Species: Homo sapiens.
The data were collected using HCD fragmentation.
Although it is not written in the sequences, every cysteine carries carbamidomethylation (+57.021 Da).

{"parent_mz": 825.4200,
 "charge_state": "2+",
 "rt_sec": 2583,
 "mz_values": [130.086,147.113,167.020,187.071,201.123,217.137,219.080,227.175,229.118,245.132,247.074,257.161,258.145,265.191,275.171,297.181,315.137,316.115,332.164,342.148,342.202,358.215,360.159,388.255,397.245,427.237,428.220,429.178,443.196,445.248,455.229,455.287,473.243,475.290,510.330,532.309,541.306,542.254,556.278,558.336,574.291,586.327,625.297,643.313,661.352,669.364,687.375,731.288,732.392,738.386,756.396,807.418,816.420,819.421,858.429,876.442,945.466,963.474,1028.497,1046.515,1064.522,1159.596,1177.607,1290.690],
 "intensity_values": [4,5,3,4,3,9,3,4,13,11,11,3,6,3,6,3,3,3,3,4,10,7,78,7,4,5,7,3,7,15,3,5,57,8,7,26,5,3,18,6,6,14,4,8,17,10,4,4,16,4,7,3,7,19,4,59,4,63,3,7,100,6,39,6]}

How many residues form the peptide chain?
16 amino acid residues.

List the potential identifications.
IDMLLTSGSAEGSLQK
Match probability: 90%

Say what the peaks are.
130.086  y1-NH3
147.113  y1
187.071  int EG
201.123  a2
217.137  int ML-CO
219.080  int DM-CO
227.175  int LL
229.118  b2
245.132  int ML
247.074  int DM
257.161  y2-H2O
258.145  y2-NH3
275.171  y2
332.164  a3
342.148  b3-H2O
358.215  int MLL
360.159  b3
388.255  y3
445.248  a4
455.229  b4-H2O
473.243  b4
475.290  y4
532.309  y5
558.336  a5
586.327  b5
661.352  y6
669.364  b6-H2O
687.375  b6
732.392  y7
756.396  b7-H2O
816.420  prec-H2O++
819.421  y8
858.429  y9-H2O
876.442  y9
945.466  y10-H2O
963.474  y10
1046.515  y11-H2O
1064.522  y11
1159.596  y12-H2O
1177.607  y12
1290.690  y13

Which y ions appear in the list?
y1, y2, y3, y4, y5, y6, y7, y8, y9, y10, y11, y12 and y13.

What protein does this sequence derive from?
Outer dynein arm-docking complex subunit 4 (ODAD4, Q96NG3), residues 281 to 296.

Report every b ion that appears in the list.
b2, b3, b4, b5 and b6.